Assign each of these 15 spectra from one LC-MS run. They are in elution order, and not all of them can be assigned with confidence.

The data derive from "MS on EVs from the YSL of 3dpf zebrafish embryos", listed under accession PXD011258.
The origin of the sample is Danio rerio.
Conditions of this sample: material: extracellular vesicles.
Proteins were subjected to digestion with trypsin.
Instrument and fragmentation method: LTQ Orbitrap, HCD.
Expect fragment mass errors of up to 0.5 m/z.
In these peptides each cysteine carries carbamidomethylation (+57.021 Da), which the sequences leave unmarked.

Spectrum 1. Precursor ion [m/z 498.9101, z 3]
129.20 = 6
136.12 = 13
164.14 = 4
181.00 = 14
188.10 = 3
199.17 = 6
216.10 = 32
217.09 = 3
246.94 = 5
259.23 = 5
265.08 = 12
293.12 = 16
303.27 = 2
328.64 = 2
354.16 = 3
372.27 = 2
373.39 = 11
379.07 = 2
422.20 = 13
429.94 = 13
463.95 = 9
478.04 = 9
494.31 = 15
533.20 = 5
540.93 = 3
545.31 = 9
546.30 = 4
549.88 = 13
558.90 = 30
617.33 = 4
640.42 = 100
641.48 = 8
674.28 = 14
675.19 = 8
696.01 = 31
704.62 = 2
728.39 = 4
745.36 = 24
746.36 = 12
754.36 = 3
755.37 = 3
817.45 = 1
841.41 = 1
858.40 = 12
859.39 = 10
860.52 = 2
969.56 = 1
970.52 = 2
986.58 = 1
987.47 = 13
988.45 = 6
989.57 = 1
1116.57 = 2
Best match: unknown

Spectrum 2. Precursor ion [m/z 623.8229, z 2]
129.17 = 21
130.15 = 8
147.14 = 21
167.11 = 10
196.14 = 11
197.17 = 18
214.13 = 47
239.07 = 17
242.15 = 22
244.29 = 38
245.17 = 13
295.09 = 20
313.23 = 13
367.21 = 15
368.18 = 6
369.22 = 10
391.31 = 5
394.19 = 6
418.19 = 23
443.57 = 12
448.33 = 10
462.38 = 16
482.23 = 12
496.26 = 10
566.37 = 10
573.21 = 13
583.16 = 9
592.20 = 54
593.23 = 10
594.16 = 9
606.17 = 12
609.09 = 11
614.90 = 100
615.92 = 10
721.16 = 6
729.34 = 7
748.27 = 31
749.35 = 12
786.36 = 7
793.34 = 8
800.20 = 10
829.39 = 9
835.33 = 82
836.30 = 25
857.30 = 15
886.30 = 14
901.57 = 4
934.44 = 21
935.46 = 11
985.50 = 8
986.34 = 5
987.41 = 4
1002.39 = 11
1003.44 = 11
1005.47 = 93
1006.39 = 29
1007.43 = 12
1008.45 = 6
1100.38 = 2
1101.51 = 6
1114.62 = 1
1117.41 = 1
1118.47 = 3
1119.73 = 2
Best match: QIAVSSQDSVGR (prob. 0.90)
Modifications: none
Calculated mass: 1245.6313 Da
Source protein: Delta-1-pyrroline-5-carboxylate synthase (aldh18a1, A0A8M3B4R7)
Assignments:
418.19	y4
748.27	y7
835.33	y8
934.44	y9
1005.47	y10
1118.47	y11
242.15	b2
313.23	b3
829.39	b8
1101.51	y11-NH3
295.09	b3-H2O
394.19	b4-H2O
482.23	b5-NH3
214.13	a2 or y2-H2O
614.90	parent-H2O(2+)
749.35	y7+i
836.30	y8+i
935.46	y9+i
1006.39	y10+i

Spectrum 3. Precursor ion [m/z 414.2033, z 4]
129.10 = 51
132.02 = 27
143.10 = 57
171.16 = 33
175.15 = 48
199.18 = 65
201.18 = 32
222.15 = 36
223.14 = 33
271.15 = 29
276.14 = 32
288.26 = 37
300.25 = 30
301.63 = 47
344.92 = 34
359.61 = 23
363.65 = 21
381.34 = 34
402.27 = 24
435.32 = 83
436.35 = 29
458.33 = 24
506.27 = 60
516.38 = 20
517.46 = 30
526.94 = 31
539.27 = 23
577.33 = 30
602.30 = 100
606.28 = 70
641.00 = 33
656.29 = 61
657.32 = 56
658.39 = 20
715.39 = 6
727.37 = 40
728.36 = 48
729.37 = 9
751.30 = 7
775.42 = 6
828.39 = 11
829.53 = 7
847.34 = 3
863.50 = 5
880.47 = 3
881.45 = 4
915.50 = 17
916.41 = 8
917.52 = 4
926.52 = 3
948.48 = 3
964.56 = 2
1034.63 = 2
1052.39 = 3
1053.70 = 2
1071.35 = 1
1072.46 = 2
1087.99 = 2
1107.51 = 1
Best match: (ac)-LENLSGGHSDRPSSR (prob. 0.40)
Assignments:
175.15	y1
132.02	y2(2+)
602.30	y5
301.63	y5(2+)
359.61	y6(2+)
656.29	b6
1052.39	b10
526.94	b10(2+)

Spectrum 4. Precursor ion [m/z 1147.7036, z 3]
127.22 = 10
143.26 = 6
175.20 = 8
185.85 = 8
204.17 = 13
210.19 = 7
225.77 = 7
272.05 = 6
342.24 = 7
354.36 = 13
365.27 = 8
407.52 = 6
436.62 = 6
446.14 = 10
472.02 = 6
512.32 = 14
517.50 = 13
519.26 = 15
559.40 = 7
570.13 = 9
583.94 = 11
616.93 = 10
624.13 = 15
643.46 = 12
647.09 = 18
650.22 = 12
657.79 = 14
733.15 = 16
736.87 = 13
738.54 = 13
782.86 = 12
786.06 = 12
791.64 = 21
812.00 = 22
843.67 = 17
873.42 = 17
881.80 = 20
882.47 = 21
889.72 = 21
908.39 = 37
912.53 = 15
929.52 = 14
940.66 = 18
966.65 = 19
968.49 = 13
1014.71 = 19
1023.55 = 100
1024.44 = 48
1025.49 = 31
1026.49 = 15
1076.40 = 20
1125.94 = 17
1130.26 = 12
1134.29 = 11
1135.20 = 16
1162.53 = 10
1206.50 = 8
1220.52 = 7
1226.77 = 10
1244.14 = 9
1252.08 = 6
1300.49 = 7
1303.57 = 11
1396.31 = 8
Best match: unknown

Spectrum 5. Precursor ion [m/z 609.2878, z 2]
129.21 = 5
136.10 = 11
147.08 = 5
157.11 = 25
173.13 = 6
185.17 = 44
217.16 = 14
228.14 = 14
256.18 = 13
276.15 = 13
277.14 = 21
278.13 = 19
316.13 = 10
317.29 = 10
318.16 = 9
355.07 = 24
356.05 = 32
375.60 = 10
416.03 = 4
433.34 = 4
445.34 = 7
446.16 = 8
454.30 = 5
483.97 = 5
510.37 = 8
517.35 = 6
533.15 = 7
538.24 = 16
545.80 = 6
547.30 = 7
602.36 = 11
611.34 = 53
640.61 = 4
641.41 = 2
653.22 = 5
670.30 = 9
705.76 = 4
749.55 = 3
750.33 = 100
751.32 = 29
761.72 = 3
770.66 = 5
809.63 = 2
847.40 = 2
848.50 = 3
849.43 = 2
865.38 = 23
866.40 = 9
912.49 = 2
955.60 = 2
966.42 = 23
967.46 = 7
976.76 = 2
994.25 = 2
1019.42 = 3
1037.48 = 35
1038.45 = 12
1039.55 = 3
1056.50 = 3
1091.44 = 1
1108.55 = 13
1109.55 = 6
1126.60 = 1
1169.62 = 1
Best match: unknown

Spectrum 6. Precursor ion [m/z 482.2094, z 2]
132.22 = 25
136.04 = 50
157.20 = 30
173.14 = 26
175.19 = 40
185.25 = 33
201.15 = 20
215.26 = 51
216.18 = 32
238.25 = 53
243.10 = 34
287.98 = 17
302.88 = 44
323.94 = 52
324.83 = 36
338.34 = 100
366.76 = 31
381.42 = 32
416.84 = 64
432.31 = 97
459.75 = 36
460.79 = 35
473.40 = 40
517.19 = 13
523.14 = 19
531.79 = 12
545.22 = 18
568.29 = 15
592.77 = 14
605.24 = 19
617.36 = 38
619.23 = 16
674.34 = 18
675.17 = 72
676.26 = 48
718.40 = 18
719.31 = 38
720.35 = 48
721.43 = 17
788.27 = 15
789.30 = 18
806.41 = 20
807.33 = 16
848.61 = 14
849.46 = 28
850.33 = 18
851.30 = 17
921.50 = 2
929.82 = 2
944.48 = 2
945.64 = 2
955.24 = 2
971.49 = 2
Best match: NTSEQDNR (prob. 0.35)
Assignments:
175.19	y1
849.46	y7
432.31	b4
789.30	b7
157.20	y1-H2O
473.40	parent-H2O(2+)
850.33	y7+i

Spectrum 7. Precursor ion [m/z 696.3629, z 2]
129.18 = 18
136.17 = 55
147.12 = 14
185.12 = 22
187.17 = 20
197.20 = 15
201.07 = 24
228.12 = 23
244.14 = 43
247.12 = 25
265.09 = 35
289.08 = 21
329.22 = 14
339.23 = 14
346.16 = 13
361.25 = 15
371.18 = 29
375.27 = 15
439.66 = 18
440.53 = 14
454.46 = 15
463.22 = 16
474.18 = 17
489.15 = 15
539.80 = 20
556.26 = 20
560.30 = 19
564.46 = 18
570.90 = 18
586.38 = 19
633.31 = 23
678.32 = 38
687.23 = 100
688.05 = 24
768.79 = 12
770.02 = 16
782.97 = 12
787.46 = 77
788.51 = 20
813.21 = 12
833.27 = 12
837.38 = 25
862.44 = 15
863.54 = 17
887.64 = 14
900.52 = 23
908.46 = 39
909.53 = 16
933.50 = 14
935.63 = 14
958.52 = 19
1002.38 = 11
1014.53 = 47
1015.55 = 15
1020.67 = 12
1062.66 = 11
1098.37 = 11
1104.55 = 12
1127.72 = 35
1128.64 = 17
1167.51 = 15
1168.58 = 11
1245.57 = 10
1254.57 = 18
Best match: YTINISNGVGEPK (prob. 0.90)
Modifications: none
Calculated mass: 1390.7092 Da
Source protein: Titin isoform X1 (ttn.1, A0AC58GHJ4)
Assignments:
147.12	y1
244.14	y2
586.38	y6
787.46	y8
900.52	y9
1014.53	y10
1127.72	y11
564.46	y11(2+)
265.09	b2
863.54	b8
1245.57	b12
129.18	y1-H2O
247.12	b2-H2O
474.18	b4-H2O
687.23	parent-H2O(2+)
788.51	y8+i
1015.55	y10+i
1128.64	y11+i

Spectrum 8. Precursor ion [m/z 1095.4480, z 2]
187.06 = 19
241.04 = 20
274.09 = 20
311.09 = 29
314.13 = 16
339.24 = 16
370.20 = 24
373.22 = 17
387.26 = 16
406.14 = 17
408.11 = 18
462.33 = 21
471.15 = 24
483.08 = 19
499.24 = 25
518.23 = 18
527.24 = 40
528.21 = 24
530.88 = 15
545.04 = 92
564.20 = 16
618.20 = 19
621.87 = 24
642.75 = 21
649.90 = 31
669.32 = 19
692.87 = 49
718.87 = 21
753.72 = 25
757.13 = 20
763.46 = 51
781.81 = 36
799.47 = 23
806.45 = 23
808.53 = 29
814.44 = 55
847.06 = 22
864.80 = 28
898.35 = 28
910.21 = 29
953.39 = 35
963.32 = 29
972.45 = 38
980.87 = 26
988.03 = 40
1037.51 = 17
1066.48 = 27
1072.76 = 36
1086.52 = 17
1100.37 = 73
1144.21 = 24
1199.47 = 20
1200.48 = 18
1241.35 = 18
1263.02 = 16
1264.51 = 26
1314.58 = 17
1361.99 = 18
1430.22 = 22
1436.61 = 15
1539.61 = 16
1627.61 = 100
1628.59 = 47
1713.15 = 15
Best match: EGSMGTPDTDVFTCTEEGEK (prob. 0.90)
Modifications: only the fixed ones
Calculated mass: 2188.8776 Da
Source protein: 26S proteasome non-ATPase regulatory subunit 12 (psmd12, Q8AW07)
Assignments:
953.39	y8
1100.37	y9
1199.47	y10
1314.58	y11
1627.61	y14
814.44	y14(2+)
864.80	y15(2+)
187.06	b2
274.09	b3
387.26	b4-H2O
545.04	b6-H2O
963.32	a10
462.33	y4 or b5
1086.52	parent-H2O(2+)
1200.48	y10+i
1628.59	y14+i

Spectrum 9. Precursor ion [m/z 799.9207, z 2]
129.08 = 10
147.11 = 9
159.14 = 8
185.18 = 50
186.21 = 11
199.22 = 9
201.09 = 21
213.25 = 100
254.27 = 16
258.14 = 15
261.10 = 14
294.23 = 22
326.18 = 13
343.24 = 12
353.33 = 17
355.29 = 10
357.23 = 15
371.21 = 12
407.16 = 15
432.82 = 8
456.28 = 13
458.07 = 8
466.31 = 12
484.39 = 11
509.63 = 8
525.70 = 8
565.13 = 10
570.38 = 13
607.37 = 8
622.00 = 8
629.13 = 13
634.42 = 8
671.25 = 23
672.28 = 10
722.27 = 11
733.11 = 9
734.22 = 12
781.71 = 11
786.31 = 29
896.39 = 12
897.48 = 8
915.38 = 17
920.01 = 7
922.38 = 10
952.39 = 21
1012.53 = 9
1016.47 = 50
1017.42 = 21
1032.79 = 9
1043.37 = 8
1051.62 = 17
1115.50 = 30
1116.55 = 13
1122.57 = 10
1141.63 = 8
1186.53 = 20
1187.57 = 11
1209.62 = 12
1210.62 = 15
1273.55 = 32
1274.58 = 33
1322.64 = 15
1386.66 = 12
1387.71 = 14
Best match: unidentified

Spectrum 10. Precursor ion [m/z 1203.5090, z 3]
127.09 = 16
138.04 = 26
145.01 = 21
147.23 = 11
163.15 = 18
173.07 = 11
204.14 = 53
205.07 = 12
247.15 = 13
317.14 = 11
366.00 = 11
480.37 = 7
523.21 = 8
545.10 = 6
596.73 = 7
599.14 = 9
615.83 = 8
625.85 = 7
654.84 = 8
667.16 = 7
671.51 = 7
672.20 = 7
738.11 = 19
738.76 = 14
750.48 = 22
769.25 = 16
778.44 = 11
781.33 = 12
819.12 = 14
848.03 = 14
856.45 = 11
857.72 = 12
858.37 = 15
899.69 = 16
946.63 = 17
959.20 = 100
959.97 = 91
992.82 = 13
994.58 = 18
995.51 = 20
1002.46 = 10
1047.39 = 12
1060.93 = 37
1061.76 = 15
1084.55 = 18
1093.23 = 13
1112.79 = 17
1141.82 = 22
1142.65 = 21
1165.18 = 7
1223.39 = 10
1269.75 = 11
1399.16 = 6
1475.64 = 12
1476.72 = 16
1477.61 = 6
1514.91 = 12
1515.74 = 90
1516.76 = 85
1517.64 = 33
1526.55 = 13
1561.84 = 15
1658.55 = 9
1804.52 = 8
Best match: unassigned

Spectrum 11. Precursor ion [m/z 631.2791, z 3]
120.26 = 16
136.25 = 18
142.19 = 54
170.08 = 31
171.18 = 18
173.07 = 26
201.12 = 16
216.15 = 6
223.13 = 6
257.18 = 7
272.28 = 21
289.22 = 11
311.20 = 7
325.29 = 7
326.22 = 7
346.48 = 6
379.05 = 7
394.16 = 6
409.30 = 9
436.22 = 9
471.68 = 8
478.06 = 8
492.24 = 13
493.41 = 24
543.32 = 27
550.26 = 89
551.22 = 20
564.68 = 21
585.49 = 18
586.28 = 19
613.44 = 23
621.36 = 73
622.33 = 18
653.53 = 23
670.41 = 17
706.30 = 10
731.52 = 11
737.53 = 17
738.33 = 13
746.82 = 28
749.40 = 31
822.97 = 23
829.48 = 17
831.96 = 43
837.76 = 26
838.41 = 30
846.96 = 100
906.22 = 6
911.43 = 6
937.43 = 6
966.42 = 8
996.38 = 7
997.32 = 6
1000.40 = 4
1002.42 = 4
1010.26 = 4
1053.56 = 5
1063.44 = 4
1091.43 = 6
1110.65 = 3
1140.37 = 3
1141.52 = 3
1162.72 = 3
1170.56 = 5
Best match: unassigned

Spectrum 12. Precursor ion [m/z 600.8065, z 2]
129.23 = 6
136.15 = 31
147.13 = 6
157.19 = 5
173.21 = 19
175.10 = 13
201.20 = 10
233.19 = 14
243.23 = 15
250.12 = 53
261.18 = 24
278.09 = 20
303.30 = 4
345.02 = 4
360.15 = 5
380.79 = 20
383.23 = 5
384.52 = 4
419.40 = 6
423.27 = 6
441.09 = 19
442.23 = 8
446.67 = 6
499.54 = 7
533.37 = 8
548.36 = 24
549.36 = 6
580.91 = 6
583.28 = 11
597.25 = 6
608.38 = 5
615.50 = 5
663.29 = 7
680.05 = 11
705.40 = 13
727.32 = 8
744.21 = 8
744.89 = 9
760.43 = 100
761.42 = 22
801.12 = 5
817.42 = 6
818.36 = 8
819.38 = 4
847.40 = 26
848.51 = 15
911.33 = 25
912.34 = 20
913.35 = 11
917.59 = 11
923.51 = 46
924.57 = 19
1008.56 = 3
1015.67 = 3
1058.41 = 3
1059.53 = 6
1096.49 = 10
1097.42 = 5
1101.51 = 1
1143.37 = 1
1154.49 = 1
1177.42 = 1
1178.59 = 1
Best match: NYYPDFIIR (prob. 0.95)
Modifications: none
Calculated mass: 1199.5975 Da
Source protein: DNA ligase 3 isoform X1 (lig3, A0AC58JJX5)
Assignments:
175.10	y1
548.36	y4
663.29	y5
760.43	y6
380.79	y6(2+)
923.51	y7
278.09	b2
441.09	b3
157.19	y1-H2O
383.23	y3-H2O
261.18	b2-NH3
423.27	b3-H2O
1008.56	b8-H2O
250.12	a2
136.15	immonium Y
442.23	b3+i
549.36	y4+i
761.42	y6+i
924.57	y7+i

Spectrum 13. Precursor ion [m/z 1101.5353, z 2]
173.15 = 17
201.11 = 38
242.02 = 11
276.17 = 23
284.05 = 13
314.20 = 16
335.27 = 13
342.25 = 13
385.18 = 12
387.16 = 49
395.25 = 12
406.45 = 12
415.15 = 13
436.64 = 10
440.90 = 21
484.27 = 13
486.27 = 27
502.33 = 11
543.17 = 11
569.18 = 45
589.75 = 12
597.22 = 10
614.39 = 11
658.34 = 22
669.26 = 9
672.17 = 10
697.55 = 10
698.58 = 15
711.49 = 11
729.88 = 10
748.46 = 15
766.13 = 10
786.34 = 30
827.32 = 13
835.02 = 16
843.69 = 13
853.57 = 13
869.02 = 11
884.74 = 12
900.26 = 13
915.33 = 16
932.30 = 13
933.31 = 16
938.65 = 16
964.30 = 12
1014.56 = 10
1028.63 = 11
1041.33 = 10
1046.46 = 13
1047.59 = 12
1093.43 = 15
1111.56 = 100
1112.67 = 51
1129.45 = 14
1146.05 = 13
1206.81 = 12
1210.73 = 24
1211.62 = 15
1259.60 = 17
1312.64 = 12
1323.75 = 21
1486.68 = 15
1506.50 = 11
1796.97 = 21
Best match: no peptide assigned

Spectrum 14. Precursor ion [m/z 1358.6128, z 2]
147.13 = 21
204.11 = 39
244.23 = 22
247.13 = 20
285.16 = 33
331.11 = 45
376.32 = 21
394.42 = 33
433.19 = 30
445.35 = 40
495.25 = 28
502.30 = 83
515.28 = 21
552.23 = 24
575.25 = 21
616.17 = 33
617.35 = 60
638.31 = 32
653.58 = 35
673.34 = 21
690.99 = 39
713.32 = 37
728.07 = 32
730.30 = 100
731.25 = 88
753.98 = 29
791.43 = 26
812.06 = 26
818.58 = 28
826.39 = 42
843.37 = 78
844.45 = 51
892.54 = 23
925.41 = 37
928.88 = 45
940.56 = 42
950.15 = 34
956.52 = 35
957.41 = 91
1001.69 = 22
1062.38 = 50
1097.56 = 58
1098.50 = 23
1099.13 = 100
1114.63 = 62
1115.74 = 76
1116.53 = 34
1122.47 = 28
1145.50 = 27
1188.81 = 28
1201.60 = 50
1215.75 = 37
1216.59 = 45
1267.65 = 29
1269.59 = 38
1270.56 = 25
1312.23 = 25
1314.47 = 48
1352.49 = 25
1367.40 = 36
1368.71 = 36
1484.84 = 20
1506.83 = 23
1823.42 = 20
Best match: unknown

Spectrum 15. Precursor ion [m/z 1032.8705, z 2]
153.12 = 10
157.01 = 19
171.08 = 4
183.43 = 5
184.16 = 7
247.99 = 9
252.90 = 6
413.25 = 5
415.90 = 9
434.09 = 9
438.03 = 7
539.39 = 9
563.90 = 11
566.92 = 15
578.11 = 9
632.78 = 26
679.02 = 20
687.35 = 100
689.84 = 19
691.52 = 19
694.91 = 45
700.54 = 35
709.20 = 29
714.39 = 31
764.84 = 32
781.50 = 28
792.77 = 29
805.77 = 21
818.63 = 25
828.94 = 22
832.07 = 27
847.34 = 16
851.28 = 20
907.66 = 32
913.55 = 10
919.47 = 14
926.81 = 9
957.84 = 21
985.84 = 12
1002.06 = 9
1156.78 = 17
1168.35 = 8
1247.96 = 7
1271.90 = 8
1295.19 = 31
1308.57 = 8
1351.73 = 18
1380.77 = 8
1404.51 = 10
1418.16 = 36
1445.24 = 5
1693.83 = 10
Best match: unassigned